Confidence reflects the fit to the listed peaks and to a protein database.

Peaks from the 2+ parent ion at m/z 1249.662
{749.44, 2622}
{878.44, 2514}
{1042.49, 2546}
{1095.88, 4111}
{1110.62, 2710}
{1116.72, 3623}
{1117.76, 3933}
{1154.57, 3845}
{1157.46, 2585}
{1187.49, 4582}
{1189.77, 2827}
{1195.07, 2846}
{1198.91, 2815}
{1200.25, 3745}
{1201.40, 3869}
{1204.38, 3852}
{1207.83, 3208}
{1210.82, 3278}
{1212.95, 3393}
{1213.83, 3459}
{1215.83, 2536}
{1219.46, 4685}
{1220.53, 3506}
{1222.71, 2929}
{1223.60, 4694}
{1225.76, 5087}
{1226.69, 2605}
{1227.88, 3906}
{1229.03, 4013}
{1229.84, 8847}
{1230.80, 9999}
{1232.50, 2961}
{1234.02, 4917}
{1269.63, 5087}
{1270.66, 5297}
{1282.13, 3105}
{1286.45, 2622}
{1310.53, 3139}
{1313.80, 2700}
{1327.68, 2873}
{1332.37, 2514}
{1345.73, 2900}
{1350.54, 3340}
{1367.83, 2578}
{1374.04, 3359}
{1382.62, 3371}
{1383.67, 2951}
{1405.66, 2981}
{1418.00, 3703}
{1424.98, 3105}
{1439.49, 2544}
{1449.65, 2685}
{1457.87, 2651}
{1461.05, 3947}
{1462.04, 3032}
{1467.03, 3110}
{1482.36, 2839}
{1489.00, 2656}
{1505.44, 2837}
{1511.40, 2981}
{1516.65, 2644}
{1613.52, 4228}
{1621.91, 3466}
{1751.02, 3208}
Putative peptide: [TMTpro]-EEADEYIDIGALNGIFVLGR
How sure: high
Not ruled out: -
Formula: C106[13C]7H177N25[15N]2O36
Theoretical neutral mass: 2497.3025 Da
Protein: ATP-citrate synthase (ACLY, P53396)
Species: Homo sapiens
Neutral mass: 2497.309 Da
Order not fixed by the main ion series: E1-D4, A11-R20
Marked peaks: b4 749.44 | b5 878.44 | y11 1116.72 | b7 1154.57 | y12 1229.84 | b8 1269.63 | b9 1382.62 | b9 isotope 1383.67 | b10 1439.49 | y14 1457.87

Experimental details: The origin of the sample is Homo sapiens. The enzyme used for digestion was trypsin. Spectra were recorded on Orbitrap Fusion Lumos using CID fragmentation. The fragment scans are low resolution (about ±0.5 m/z).